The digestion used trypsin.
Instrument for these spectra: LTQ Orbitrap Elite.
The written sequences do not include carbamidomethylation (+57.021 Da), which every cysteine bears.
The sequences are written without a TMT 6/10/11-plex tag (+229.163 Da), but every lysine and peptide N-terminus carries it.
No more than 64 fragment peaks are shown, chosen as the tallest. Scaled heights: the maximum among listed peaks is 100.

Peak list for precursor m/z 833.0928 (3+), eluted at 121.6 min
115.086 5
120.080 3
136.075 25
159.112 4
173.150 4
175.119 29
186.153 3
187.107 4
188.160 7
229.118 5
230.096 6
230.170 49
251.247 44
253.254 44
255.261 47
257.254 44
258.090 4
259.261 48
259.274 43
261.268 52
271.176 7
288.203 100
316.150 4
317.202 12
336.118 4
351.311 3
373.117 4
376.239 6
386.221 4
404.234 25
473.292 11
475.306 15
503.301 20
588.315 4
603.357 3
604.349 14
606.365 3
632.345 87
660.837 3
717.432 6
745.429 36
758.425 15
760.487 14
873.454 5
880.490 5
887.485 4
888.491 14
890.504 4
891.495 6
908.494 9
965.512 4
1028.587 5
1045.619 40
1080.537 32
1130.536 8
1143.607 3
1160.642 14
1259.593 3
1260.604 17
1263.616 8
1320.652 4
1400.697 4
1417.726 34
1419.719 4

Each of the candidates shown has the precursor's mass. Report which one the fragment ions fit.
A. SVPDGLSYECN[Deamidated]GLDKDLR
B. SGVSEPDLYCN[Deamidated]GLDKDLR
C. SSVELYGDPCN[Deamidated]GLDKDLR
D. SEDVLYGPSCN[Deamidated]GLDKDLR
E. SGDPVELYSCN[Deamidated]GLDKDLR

C, sequence SSVELYGDPCN[Deamidated]GLDKDLR.

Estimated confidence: confident
Peaks accounted for: imm(Y) 136.08 | int(SV-CO) 159.11 | y1 175.12 | int(SV) 187.11 | int(VE) 229.12 | int(PC-CO) 230.10 | whole tag 230.17 | int(PC) 258.09 | y2-NH3 271.18 | y2 288.20 | int(SVE) 316.15 | b1 317.20 | int(YGD) 336.12 | int(DPC) 373.12 | a2 376.24 | b2-H2O 386.22 | b2 404.23 | int(DK) 473.29 | a3 475.31 | b3 503.30 | int(DKD) 588.32 | a4 604.35 | b4 632.35 | y9^2+ 660.84 | a5 717.43 | b5 745.43 | y4 760.49 | a6 880.49 | b6 908.49 | b7 965.51 | y7-NH3 1028.59 | y7 1045.62 | b8 1080.54 | y8 1160.64 | y10-NH3 1400.70 | y10 1417.73